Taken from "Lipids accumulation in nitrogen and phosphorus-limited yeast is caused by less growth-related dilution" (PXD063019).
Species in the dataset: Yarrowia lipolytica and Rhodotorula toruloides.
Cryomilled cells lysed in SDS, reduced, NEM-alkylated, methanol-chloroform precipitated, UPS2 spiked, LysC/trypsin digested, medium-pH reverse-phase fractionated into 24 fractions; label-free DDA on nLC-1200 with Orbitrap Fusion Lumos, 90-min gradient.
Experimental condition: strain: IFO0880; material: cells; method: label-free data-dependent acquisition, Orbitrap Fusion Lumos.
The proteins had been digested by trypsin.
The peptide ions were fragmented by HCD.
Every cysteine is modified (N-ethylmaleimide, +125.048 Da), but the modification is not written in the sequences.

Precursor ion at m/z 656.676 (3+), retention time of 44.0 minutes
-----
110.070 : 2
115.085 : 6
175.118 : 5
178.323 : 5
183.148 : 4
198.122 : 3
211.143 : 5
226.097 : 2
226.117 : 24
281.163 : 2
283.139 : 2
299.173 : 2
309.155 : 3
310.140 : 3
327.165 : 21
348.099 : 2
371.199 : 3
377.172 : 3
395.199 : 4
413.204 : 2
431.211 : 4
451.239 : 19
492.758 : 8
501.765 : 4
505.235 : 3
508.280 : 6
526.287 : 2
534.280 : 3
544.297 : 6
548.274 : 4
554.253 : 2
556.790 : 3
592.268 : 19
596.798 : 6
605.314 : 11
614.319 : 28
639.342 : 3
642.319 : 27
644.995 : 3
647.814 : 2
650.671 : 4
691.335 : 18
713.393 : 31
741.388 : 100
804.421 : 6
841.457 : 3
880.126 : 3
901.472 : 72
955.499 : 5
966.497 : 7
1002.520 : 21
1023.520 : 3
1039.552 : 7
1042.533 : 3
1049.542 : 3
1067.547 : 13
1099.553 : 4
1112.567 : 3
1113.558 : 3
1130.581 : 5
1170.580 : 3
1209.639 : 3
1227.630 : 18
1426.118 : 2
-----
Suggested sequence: TRDTPAVPQTPLVSQSDR
Posterior probability: 99%
Modified residues: none; Formula: C82H138N26O30; Calculated monoisotopic mass: 1967.0072 Da; Backbone bonds with an ion: 10 of 17; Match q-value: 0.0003; Source protein: Uncharacterized protein (FGENESH: predicted gene_14.248, A0A0K3CQ82); Protein positions: 28-45
Peak identities: y1 (175.118), int PL-CO (183.148), int PQ-CO (198.122), int PL (211.143), int PQ (226.117), int PQT-H2O (309.155), int PQT (327.165), b7²⁺ (371.199), y8²⁺ (451.239), y9-H2O²⁺ (492.758), y9²⁺ (501.765), y4 (505.235), b10²⁺ (534.280), b5-NH3 (554.253), y10-H2O²⁺ (556.790), y5 (592.268), y11-H2O²⁺ (605.314), y11²⁺ (614.319), b12²⁺ (639.342), b6 (642.319), precursor-H2O³⁺ (650.671), y6 (691.335), a7 (713.393), b7 (741.388), y7 (804.421), y8 (901.472), b9 (966.497), y9 (1002.520), a10 (1039.552), b10-H2O (1049.542), b10 (1067.547), y10-H2O (1112.567), y10-NH3 (1113.558), y10 (1130.581), y11 (1227.630)